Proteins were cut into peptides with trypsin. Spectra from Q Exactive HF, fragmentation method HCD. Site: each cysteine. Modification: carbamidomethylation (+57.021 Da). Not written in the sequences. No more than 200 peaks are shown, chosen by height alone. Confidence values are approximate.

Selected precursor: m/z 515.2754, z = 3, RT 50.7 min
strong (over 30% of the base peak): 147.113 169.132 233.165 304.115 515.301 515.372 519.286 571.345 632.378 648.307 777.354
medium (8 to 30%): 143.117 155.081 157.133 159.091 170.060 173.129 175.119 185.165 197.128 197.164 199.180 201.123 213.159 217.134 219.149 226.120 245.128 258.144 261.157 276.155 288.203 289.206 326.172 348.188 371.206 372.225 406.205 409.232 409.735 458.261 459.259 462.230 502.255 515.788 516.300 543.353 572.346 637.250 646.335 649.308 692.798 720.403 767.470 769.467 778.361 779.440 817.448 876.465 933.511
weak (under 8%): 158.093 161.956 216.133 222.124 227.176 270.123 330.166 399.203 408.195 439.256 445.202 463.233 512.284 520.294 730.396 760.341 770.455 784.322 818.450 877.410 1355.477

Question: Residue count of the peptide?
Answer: It has 13 residues.

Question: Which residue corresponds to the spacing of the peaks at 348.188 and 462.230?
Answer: That is a gap of 114.042, so it matches asparagine (N) (residue mass 114.043).

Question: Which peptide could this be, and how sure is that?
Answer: KSELLPVEWNSNK - 99%

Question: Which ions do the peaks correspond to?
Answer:
147.113,y1 +K
261.157,y2 +N
348.188,y3 +S
462.230,y4 +N
648.307,y5 +W
777.354,y6 +E
216.133,b2 +KS
458.261,b4 +EL
571.345,b5 +L
767.470,b7 +PV
445.202,y4-NH3
543.353,a5
326.172,internal PVE
330.166,internal SEL
439.256,internal LPVE
159.091,immonium W
463.233,y4 M+1
572.346,b5 M+1
649.308,y5 M+1
778.361,y6 M+1

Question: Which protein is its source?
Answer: Proteasome inhibitor PI31 subunit (PSMF1, Q3SX30), residues 50 to 62.

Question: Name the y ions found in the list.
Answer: y1, y2, y3, y4, y5 and y6.

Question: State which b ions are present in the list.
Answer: b2, b4, b5 and b7.

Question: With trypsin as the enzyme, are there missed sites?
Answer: It contains 1, located after K1.